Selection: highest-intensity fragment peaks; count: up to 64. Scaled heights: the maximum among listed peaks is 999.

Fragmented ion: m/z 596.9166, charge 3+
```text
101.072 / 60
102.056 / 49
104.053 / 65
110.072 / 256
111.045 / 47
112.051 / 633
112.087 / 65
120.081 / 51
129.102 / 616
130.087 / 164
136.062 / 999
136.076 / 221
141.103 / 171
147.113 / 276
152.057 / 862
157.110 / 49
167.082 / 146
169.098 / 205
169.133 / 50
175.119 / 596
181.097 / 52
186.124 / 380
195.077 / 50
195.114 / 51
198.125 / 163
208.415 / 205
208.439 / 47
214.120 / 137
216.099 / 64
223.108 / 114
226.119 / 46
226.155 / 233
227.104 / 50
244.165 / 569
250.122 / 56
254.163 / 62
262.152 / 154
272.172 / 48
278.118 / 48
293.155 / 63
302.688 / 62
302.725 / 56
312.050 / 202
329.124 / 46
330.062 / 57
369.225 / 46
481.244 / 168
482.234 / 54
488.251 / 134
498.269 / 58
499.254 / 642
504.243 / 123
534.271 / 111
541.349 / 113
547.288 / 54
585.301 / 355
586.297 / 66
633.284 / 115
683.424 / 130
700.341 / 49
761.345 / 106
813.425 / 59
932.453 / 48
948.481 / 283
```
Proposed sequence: NVM[Oxidation]IRS[Phospho]PT[Phospho]EPPESR
ID confidence: 90%
Not ruled out: nothing close
Mods: oxidation on M3, phosphorylation on S6 and phosphorylation on T8 | Monoisotopic mass: 1787.7315 Da | Mass error: -2.0 ppm | From protein: Apopolysialoglycoprotein (NCU02006, Q7SFM6) | Organism: Neurospora crassa | Residues whose order the peaks leave open: N1-V2, M3-E9, P11-E12
Assignments:
| m/z | ion |
|---|---|
| 175.119 | y1 |
| 186.124 | a2 |
| 585.301 | y5 |
| 262.152 | y2 |
| 214.120 | b2 |
| 488.251 | y4 |
| 112.087 | immonium R-NH3 |
| 104.053 | immonium M |
| 293.155 | y5^2 |
| 157.110 | y1-H2O |
| 102.056 | immonium E |

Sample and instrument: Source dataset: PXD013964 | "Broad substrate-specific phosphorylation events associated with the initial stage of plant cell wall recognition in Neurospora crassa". This one is from Neurospora crassa. Recorded for this sample: strain: FGSC 2489; genotype: wild type; medium: Vogel's salts, pre-grown on 2% sucrose; treatment: glucomannodextrins; dose: 2 mM; time: 2 minute; extract: IMAC phosphopeptide enrichment. Proteolysis: trypsin. The peptides were measured on Q Exactive.